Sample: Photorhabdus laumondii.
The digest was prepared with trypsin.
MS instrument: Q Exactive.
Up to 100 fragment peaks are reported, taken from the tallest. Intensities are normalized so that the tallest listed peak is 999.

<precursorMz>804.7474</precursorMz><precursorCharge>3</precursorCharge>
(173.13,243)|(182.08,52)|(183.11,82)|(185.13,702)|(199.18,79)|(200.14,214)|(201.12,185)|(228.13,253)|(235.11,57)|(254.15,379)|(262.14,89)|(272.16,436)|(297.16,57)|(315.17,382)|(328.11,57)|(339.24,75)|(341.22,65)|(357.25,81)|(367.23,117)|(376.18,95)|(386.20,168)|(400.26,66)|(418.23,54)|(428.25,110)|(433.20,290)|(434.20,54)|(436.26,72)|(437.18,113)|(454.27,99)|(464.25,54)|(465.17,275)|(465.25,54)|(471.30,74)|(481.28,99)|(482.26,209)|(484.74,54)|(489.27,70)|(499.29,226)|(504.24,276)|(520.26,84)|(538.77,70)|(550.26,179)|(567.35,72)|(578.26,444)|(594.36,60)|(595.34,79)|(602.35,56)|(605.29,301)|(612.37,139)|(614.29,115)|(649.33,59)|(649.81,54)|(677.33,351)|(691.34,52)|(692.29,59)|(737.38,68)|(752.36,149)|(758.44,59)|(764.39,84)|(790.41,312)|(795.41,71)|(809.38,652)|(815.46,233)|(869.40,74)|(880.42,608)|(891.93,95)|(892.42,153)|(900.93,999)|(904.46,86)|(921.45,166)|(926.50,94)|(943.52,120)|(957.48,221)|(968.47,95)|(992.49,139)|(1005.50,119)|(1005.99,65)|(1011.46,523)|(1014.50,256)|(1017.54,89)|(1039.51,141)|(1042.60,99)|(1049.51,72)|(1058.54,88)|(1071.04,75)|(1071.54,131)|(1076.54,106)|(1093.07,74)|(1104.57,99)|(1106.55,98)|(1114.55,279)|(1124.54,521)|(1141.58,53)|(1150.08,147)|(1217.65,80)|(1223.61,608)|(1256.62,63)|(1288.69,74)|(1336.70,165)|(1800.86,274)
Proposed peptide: IASLNIPDDHIVLMAGFTAGNDK [confident]
Share of listed intensity explained: 76%
Cleavages seen: 19 of 22
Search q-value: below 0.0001
Taxon: Photorhabdus laumondii
Stretches of unproven order: P7-D9, D22-K23
Assignments:
y2: 262.14
y3: 376.18
y4: 433.20
y5: 504.24
y6: 605.29
y7: 752.36
y8: 809.38
y9: 880.42
y10: 1011.46
y11: 1124.54
y12: 1223.61
y13: 1336.70
y14++: 737.38
y17: 1800.86
y17++: 900.93
y18++: 957.48
y19++: 1014.50
y20++: 1071.04
y21++: 1114.55
y22++: 1150.08
b2: 185.13
b3: 272.16
b5: 499.29
b6: 612.37
b10: 1076.54
b10++: 538.77
b12: 1288.69
y17-H2O++: 891.93
y17-NH3++: 892.42
y19-H2O++: 1005.50
y19-NH3++: 1005.99
b3-H2O: 254.15
b4-H2O: 367.23
b5-H2O: 481.28
b5-NH3: 482.26
b6-H2O: 594.36
b6-NH3: 595.34
a5: 471.30
int(SL-CO): 173.13
int(SL-H2O): 183.11
int(LN-CO): 200.14
int(SL): 201.12
int(LN): 228.13
int(SLN-H2O): 297.16
int(SLN): 315.17
int(PDD): 328.11
int(LNI): 341.22
int(ASLN): 386.20
int(SLNI): 428.25
int(PDDH): 465.17
int(DHIV): 465.25
int(PDDHI): 578.26
int(PDDHIV): 677.33
y4 M+1: 434.20
y20++ M+1: 1071.54